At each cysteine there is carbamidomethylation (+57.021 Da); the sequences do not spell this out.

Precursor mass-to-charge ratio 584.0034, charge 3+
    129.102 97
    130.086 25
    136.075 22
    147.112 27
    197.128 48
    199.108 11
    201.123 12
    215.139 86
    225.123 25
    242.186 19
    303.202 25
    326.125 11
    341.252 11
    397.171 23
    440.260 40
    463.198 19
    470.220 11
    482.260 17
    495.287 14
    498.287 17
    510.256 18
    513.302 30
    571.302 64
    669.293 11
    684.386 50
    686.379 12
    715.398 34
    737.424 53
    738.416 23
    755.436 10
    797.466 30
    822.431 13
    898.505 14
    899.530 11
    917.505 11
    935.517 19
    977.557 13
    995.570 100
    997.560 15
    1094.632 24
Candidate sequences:
1) ELGDIKVPTLIMHGVK [99%]
PTMs: none; Monoisotopic mass: 1748.9859 Da; Error: +1.4 ppm; Matched intensity: 80%; Backbone bonds with an ion: 9 of 15; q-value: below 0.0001; From protein: Hydrolase (BATR1942_03085, A0ABN3Z6U3); Protein positions: 204-219; Residues the ladder does not order: E1-K6, G14-V15
Matched peaks: 129.102 y1-H2O, 130.086 y1-NH3, 147.112 y1, 197.128 internal VP, 199.108 internal PT, 215.139 a2, 225.123 b2-H2O, 242.186 internal IK, 303.202 y3, 326.125 internal MHG, 341.252 internal IKV, 397.171 b4-H2O, 440.260 y4, 498.287 y9 2+, 510.256 b5-H2O, 571.302 y5, 684.386 y6, 715.398 b13-H2O 2+, 737.424 b7-H2O, 755.436 b7, 797.466 y7, 898.505 y8, 935.517 b9-H2O, 977.557 y9-H2O, 995.570 y9, 1094.632 y10

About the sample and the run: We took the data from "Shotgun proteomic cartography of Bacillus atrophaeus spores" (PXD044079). The sample is from Bacillus atrophaeus ATCC 9372. Sample details: strain: ATCC 9372; material: spores; extract: SDS-PAGE single band, trypsin digest. Cleavage enzyme: trypsin. Instrument of acquisition: Q Exactive HF.